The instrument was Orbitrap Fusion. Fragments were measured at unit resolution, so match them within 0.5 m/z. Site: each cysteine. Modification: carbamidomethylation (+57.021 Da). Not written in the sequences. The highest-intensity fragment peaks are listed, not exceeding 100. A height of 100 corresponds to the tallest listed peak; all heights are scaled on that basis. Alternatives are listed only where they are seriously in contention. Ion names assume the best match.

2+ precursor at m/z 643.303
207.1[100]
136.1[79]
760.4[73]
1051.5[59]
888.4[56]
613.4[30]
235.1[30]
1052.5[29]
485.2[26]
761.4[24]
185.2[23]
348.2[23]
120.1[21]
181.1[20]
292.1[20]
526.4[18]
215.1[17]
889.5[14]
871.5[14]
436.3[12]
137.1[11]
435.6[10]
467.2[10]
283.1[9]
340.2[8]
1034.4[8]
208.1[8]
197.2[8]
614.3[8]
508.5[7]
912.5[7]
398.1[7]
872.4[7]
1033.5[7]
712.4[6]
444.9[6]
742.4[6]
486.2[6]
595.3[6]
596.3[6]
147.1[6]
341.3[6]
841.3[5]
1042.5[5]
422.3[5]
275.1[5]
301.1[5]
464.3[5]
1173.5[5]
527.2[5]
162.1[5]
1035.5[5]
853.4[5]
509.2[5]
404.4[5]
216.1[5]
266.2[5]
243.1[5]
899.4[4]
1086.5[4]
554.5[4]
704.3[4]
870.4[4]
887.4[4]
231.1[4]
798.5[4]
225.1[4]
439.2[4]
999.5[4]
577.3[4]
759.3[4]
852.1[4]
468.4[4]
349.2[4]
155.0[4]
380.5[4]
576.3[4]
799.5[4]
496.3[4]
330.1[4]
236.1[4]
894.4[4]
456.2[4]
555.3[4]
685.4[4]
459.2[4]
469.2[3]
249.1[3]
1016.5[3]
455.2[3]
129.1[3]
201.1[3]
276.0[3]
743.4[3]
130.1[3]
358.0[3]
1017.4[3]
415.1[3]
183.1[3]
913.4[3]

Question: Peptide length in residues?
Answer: Number of residues: 9.

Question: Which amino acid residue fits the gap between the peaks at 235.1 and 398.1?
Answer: Peak-to-peak difference 163.0; matches tyrosine (Y), residue mass 163.1.

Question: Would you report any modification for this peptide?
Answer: Yes, this peptide has a heavy SILAC label on R9.

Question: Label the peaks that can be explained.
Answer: 185.2 = y1+ | 348.2 = y2+ | 485.2 = y3+ | 613.4 = y4+ | 760.4 = y5+ | 888.4 = y6+ | 1051.5 = y7+ | 235.1 = b2+ | 398.1 = b3+ | 467.2 = y3-H2O+ | 595.3 = y4-H2O+ | 871.5 = y6-NH3+ | 1034.4 = y7-NH3+ | 509.2 = b4-NH3+ | 207.1 = a2+ | 526.4 = y7++ or b4+ | 120.1 = imm. F | 136.1 = imm. Y | 468.4 = y3-H2O+ isotope | 486.2 = y3+ isotope | 614.3 = y4+ isotope | 761.4 = y5+ isotope | 872.4 = y6-NH3+ isotope | 889.5 = y6+ isotope | 1035.5 = y7-NH3+ isotope | 1052.5 = y7+ isotope

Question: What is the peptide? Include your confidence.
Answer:
1. SFYQFQHYR[+10.0083], 99%

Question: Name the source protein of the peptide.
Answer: Exosome RNA helicase MTR4 (MTREX, P42285), residues 588 to 596.